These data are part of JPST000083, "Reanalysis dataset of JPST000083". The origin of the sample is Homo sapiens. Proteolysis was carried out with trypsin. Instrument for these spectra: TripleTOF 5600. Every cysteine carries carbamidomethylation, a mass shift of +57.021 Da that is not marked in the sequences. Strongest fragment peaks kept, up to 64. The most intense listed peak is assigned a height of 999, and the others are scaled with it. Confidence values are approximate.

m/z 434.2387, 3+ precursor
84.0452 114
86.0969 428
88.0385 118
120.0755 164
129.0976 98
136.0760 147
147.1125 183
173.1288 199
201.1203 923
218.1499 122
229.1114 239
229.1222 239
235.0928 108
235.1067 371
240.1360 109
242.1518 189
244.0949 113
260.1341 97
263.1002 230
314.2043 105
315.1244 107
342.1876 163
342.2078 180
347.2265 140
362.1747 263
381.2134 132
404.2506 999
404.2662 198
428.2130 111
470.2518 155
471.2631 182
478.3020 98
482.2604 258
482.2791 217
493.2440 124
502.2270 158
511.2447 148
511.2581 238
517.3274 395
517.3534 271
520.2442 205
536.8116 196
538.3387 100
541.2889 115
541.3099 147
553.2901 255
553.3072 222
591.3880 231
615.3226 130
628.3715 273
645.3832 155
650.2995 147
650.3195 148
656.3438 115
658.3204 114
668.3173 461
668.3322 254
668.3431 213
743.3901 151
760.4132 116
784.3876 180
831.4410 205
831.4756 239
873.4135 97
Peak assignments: immonium Q-NH3 (84.0452), immonium L/I (86.0969), a1 (88.0385), y1 (147.1125), a2 (201.1203), b2 (229.1222), a3 (314.2043), b3 (342.2078), y3 (347.2265), y4 (404.2506), internal LQAD (428.2130), b4 (470.2518), y9-H2O^2 (471.2631), y5 (517.3274), y10^2 (536.8116), b5 (541.2889), y6-NH3 (628.3715), y6 (645.3832), y7-NH3 (743.3901), y7 (760.4132), b7 (784.3876), y8 (831.4410)
Candidate sequences:
  DLLQADQLGSLK	very high, 99%
Elemental formula: C56H97N15O20; Theoretical neutral mass: 1299.7034 Da; Precursor mass error: -7.0 ppm; Explained intensity: 43%; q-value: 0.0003; Protein: Nuclear pore complex protein Nup133 (NUP133, Q8WUM0); Species: Homo sapiens; Observed mass: 1299.694 Da